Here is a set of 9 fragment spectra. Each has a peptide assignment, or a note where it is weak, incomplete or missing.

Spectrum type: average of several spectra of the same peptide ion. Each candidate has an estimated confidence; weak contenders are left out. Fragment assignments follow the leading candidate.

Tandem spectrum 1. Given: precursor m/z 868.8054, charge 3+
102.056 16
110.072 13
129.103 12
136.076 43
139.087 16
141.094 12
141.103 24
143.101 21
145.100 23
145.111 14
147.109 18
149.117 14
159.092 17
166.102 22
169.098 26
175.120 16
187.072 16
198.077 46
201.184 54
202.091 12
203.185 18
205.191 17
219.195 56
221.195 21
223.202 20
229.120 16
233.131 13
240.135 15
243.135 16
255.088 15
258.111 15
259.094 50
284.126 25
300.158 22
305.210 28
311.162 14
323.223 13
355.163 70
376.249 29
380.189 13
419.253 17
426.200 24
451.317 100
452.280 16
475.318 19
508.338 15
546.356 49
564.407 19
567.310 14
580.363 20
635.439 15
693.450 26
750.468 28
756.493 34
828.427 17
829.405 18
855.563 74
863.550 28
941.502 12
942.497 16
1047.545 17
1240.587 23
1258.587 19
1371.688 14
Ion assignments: 451.317 y1 +K[+304.2054] | 564.407 y2 +L | 635.439 y3 +A | 750.468 y4 +D | 863.550 y5 +I | 452.280 b1 +[+304.2054]-F | 567.310 b2 +N[+0.9840] | 828.427 b4 +NF | 941.502 b5 +I | 1258.587 b8 +N[+0.9840]DS | 1371.688 b9 +L | 1240.587 b8-H2O | 102.056 imm E | 305.210 tag ion
Sequence: [+304.2054]-FN[+0.9840]NFIN[+0.9840]DSLLEGAIDALK[+304.2054]
Assignment confidence: moderate
Next best: [+304.2054]-FN[+0.9840]N[+0.9840]FINDSLLEGAIDALK[+304.2054] (very low); [+304.2054]-FNN[+0.9840]FIN[+0.9840]DSLLEGAIDALK[+304.2054] (very low)
Protein match: 6,7-dimethyl-8-ribityllumazine synthase (ribE, P61714)

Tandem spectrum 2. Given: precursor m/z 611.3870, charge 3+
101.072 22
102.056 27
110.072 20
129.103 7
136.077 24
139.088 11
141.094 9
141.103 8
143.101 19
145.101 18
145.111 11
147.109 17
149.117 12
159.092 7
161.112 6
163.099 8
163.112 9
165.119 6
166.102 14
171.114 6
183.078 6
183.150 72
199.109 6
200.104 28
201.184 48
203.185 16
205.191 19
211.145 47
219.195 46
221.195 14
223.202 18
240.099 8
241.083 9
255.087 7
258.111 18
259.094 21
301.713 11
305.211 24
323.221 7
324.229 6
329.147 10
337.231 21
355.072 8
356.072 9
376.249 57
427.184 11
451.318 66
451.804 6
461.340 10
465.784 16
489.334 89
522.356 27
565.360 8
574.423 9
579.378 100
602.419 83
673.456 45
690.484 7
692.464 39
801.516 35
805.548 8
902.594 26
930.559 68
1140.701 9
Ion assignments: 451.318 y1 +K[+304.2054] | 522.356 y2 +A | 579.378 y3 +G | 692.464 y4 +L | 805.548 y5 +L | 902.594 y6 +P | 451.804 y6++ | 376.249 b1 +[+304.2054]-A | 489.334 b2 +L | 602.419 b3 +I | 673.456 b4 +A | 801.516 b5 +Q | 930.559 b6 +E | 1140.701 b8 +PL | 461.340 a2 | 574.423 a3 | 171.114 int(LG) | 183.150 int(PL-CO) | 200.104 int(AQ) | 211.145 int(PL) | 240.099 int(QE-H2O) | 258.111 int(QE) | 324.229 int(PLL) | 329.147 int(AQE) | 101.072 imm Q | 102.056 imm E | 305.211 tag ion
Sequence: [+304.2054]-ALIAQEPLLGAK[+304.2054]
Assignment confidence: very high
Next best: none
Monoisotopic mass: 1831.1392 Da
Bonds covered: 11 of 11
Protein match: Penicillin-binding protein activator LpoA (lpoA, P45464)
Order taken from the database: none

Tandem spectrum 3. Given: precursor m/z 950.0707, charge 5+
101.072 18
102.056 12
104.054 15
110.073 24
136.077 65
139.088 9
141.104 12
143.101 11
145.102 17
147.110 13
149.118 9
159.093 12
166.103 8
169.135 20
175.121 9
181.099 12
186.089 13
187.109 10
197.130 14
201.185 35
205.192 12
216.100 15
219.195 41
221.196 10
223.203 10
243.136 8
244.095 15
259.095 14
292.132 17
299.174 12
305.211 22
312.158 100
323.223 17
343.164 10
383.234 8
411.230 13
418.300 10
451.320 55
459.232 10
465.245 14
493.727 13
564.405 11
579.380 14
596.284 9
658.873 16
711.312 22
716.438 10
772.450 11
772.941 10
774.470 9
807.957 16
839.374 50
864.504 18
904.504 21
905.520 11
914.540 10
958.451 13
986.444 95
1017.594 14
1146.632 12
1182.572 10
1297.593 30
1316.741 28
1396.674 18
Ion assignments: 451.320 y1 +K[+304.2054] | 579.380 y2 +Q | 716.438 y3 +H | 904.504 y5 +MG | 1017.594 y6 +L | 1146.632 y7 +E | 1316.741 y9 +GL | 658.873 y9++ | 772.450 y11++ +NI | 807.957 y12++ +A | 864.504 y13++ +L | 465.245 b1 +[+304.2054]-C[+57.0215] | 596.284 b2 +M | 711.312 b3 +D | 839.374 b4 +Q | 986.444 b5 +F | 1182.572 b7 +PV | 1297.593 b8 +D | 1396.674 b9 +V | 905.520 y14-NH3++ | 958.451 a5 | 169.135 int(PV-CO) | 186.089 int(QG) | 187.109 int(SV) | 197.130 int(PV) | 216.100 int(NT) | 243.136 int(LE) | 244.095 int(DQ) | 292.132 int(YQ) | 299.174 int(LAN) | 312.158 int(PVD) | 343.164 int(NEV) | 411.230 int(PVDV) | 459.232 int(FPVD) | 101.072 imm Q | 102.056 imm E | 104.054 imm M | 110.073 imm H | 136.077 imm Y | 305.211 tag ion | 772.941 y11++ isotope
Sequence: [+304.2054]-C[+57.0215]MDQFPVDVYQGGAGTSVNMNTNEVLANIGLELMGHQK[+304.2054]
Assignment confidence: high
Next best: none
Monoisotopic mass: 4745.3171 Da
Bonds covered: 18 of 37
Protein match: Aspartate ammonia-lyase (aspA, P0AC38)
Order taken from the database: P6-V7, Y10-V25, N28-I29, G30-L31, M34-G35

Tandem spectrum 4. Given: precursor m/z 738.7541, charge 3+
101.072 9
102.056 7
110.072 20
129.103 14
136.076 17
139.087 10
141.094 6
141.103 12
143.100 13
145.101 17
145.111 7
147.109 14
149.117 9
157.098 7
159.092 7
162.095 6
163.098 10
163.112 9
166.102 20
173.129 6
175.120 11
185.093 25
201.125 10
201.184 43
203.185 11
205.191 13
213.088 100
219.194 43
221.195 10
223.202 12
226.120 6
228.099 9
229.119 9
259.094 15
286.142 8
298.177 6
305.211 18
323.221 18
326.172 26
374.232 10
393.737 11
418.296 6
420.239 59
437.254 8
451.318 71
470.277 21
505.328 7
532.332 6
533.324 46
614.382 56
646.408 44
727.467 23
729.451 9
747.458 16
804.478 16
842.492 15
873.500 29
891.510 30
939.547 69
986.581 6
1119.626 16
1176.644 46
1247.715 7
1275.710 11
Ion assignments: 451.318 y1 +K[+304.2054] | 614.382 y2 +Y | 727.467 y3 +I | 842.492 y4 +D | 939.547 y5 +P | 470.277 y5++ | 420.239 b1 +[+304.2054]-D | 533.324 b2 +I | 646.408 b3 +L | 747.458 b4 +T | 804.478 b5 +G | 891.510 b6 +S | 1119.626 b8 +ID | 1176.644 b9 +G | 1275.710 b10 +V | 729.451 b4-H2O | 873.500 b6-H2O | 986.581 b7-H2O | 505.328 a2 | 1247.715 a10 | 129.103 int(GV-CO) | 157.098 int(GV) | 173.129 int(SI-CO) | 185.093 int(PD-CO) | 201.125 int(SI) | 213.088 int(PD) | 229.119 int(ID) | 286.142 int(IDG) | 326.172 int(PDI) | 136.076 imm Y | 305.211 tag ion
Sequence: [+304.2054]-DILTGSIDGVPDIYK[+304.2054]
Assignment confidence: very high
Next best: none
Monoisotopic mass: 2213.2405 Da
Bonds covered: 13 of 14
Protein match: Galactofuranose-binding protein YtfQ (ytfQ, P39325)
Order taken from the database: I7-D8

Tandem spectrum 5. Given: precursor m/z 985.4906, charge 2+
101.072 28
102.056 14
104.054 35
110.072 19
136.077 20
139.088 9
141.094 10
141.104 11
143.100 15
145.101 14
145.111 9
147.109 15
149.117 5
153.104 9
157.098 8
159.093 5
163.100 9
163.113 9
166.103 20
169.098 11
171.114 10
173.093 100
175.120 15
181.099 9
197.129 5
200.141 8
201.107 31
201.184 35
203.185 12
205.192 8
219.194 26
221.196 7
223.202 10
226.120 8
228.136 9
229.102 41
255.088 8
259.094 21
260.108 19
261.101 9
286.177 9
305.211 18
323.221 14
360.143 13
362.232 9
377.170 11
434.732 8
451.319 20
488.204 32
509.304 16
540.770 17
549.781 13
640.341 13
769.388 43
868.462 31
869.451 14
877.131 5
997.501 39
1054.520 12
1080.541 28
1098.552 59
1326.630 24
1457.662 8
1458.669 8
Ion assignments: 173.093 y2 +PG | 286.177 y3 +I | 362.232 b1 +[+304.2054]-G | 509.304 b2 +F | 640.341 b3 +M | 769.388 b4 +E | 868.462 b5 +V | 997.501 b6 +E | 1098.552 b7 +T | 1326.630 b9 +PM | 1457.662 b10 +M | 1080.541 b7-H2O | 360.143 int(PMM) | 488.204 int(PMMQ) | 101.072 imm Q | 102.056 imm E | 104.054 imm M | 305.211 tag ion | 869.451 b5 isotope | 1458.669 b10 isotope
Sequence: [+304.2054]-GFMEVETPMMQVIPG
Assignment confidence: very high
Next best: none
Monoisotopic mass: 1968.9666 Da
Bonds covered: 11 of 14
Order taken from the database: P8-M9, Q11-V12, P14-G15

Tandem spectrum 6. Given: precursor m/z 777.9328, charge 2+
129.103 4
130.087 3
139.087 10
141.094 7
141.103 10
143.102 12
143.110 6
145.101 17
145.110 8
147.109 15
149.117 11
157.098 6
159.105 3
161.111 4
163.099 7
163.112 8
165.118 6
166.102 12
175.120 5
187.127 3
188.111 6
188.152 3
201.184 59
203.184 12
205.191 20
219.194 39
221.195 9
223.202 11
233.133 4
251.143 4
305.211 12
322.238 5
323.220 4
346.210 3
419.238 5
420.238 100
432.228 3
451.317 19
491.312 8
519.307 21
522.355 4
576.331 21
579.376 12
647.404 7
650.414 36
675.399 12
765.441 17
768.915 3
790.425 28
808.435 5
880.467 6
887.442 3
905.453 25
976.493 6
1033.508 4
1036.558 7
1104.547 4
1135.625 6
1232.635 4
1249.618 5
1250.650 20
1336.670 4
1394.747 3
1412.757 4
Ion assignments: 451.317 y1 +K[+304.2054] | 522.355 y2 +A | 579.376 y3 +G | 650.414 y4 +A | 765.441 y5 +N[+0.9840] | 880.467 y6 +D | 1036.558 y8 +GV | 1135.625 y9 +V | 420.238 b1 +[+304.2054]-D | 519.307 b2 +V | 576.331 b3 +G | 675.399 b4 +V | 790.425 b5 +D | 905.453 b6 +N[+0.9840] | 976.493 b7 +A | 1033.508 b8 +G | 1104.547 b9 +A | 432.228 y6-NH3++ | 887.442 b6-H2O | 491.312 a2 | 647.404 a4 | 129.103 int(VG-CO) | 157.098 int(VG) | 305.211 tag ion
Sequence: [+304.2054]-DVGVDN[+0.9840]AGAK[+304.2054]
Assignment confidence: very high
Next best: none
Monoisotopic mass: 1553.8511 Da
Bonds covered: 9 of 9
Protein match: Maltose/maltodextrin-binding periplasmic protein (malE, P0AEX9)
Order taken from the database: none

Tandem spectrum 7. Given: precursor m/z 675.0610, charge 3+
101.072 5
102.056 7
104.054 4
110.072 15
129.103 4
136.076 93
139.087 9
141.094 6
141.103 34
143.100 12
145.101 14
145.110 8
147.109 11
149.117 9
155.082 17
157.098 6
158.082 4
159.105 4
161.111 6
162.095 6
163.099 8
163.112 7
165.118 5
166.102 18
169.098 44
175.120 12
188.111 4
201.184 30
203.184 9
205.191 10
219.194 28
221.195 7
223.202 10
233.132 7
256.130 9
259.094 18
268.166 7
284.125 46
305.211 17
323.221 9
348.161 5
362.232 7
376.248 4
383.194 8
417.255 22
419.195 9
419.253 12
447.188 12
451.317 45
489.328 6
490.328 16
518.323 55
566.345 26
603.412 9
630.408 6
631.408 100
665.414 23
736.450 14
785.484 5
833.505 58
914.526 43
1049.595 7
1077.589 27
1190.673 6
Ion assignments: 451.317 y1 +K[+304.2054] | 566.345 y2 +D | 665.414 y3 +V | 736.450 y4 +A | 833.505 y5 +P | 417.255 y5++ | 362.232 b1 +[+304.2054]-G | 419.253 b2 +G | 518.323 b3 +V | 631.408 b4 +I | 785.484 b6 +PG | 914.526 b7 +E | 1077.589 b8 +Y | 1190.673 b9 +I | 490.328 a3 | 603.412 a4 | 1049.595 a8 | 129.103 int(GV-CO) | 141.103 int(PA-CO) | 155.082 int(PG) | 157.098 int(GV) | 169.098 int(PA) | 268.166 int(IPG) | 284.125 int(PGE) | 383.194 int(PAVD) | 447.188 int(PGEY) | 102.056 imm E | 136.076 imm Y | 305.211 tag ion
Sequence: [+304.2054]-GGVIPGEYIPAVDK[+304.2054]
Assignment confidence: very high
Next best: none
Monoisotopic mass: 2022.1611 Da
Bonds covered: 12 of 13
Protein match: Elongation factor G (fusA, P0A6M8)
Order taken from the database: P5-G6

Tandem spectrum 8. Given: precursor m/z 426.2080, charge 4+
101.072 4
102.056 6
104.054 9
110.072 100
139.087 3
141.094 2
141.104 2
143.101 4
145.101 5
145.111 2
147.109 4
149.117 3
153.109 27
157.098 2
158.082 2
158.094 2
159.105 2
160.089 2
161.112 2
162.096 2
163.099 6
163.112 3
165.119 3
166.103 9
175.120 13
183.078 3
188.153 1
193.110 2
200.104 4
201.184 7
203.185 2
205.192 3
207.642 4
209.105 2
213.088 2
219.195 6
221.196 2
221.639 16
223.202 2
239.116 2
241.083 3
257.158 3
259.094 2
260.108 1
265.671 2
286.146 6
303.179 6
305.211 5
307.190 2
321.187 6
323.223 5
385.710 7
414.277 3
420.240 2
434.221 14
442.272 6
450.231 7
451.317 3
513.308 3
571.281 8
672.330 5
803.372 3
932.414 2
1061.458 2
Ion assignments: 175.120 y1 +R | 303.179 y2 +Q | 434.221 y3 +M | 571.281 y4 +H | 286.146 y4++ | 672.330 y5 +T | 803.372 y6 +M | 932.414 y7 +E | 1061.458 y8 +E | 442.272 b1 +[+304.2054]-H | 221.639 b1++ | 513.308 b2 +A | 257.158 b2++ | 321.187 b3++ +Q | 385.710 b4++ +E | 450.231 b5++ +E | 158.094 y1-NH3 | 209.105 y3-NH3++ | 414.277 a1 | 200.104 int(AQ) | 239.116 int(TH) | 241.083 int(EE-H2O) | 259.094 int(EE) | 260.108 int(MQ) | 101.072 imm Q | 102.056 imm E | 104.054 imm M | 110.072 imm H | 305.211 tag ion
Sequence: [+304.2054]-HAQEEMTHMQR
Assignment confidence: very high
Next best: none
Monoisotopic mass: 1700.8030 Da
Bonds covered: 10 of 10
Protein match: Bacterial non-heme ferritin (ftnA, P0A998)
Order taken from the database: none

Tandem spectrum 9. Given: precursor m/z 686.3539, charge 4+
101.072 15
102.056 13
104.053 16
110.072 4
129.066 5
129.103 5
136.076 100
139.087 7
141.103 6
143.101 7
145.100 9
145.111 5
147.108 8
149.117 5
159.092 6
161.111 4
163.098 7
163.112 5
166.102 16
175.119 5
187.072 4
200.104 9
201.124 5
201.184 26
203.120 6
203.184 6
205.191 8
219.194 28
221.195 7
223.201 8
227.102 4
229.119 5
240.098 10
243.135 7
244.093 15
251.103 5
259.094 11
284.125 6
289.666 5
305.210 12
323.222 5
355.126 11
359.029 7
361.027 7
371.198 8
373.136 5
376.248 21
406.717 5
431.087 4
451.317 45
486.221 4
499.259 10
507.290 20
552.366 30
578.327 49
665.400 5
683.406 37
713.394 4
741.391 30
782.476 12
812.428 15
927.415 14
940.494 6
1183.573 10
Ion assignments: 451.317 y1 +K[+304.2054] | 552.366 y2 +T | 376.248 b1 +[+304.2054]-A | 507.290 b2 +M | 578.327 b3 +A | 741.391 b4 +Y | 812.428 b5 +A | 940.494 b6 +Q | 1183.573 b9 +GAD | 713.394 a4 | 129.066 int(GA) | 187.072 int(AD) | 200.104 int(AQ) | 201.124 int(DL-CO) | 229.119 int(DL) | 243.135 int(LE) | 244.093 int(QD) | 355.126 int(EQD-H2O) | 371.198 int(LEQ) | 373.136 int(EQD) | 486.221 int(LEQD) | 101.072 imm Q | 102.056 imm E | 104.053 imm M | 136.076 imm Y | 305.210 tag ion
Sequence: [+304.2054]-AMAYAQGADYLEQDLVM[+15.9949]TK[+304.2054]
Assignment confidence: very high
Next best: none
Monoisotopic mass: 2741.3866 Da
Bonds covered: 9 of 18
Protein match: Glycerophosphodiester phosphodiesterase, periplasmic (glpQ, P09394)
Order taken from the database: G7-D9, Y10-M17

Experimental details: The material is from Escherichia coli. Fragmentation mode: HCD.